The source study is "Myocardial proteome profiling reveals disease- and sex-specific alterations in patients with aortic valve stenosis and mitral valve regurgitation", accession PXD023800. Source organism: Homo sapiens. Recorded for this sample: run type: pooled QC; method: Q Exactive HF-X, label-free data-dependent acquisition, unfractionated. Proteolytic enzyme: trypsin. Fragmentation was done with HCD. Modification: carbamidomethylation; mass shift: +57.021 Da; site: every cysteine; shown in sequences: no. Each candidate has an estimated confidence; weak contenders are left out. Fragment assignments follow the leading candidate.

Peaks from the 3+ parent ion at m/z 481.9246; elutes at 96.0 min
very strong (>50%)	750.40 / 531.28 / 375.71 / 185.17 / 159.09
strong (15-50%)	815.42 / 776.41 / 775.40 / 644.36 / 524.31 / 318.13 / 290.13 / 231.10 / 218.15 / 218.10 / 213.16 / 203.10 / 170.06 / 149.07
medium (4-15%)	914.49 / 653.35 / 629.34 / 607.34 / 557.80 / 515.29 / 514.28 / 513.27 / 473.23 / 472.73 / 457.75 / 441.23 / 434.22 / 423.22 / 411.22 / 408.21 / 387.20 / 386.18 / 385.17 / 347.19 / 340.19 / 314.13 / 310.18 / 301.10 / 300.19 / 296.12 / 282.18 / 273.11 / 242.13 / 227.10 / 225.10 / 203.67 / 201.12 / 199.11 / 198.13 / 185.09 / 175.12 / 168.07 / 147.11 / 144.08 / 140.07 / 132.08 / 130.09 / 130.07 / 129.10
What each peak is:
ion	m/z
immonium W	159.09
y1	175.12
a2	203.10
b2	231.10
y3	387.20
y6²⁺	408.21
y7²⁺	457.75
y8²⁺	514.28
y4	515.29
y9²⁺	557.80
y10²⁺	607.34
b6	629.34
b7	815.42
y7	914.49
Ranking:
#1 TEVSLVWNKPDR (high, 99%)
Mods: none | Precursor mass error: +0.1 ppm | Bonds covered: 9 of 11 | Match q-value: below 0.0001 | From protein: Titin (TTN, Q8WZ42) | Location: 18351-18362 | Taxon: Homo sapiens | Neutral mass: 1442.752 Da
Likely also present: LVPELTYK, charge 2, m/z 481.78; its peaks: y1 147.11, b2 213.16, y2 310.18, y3 411.22, y4 524.31, y5 653.35, y6 750.40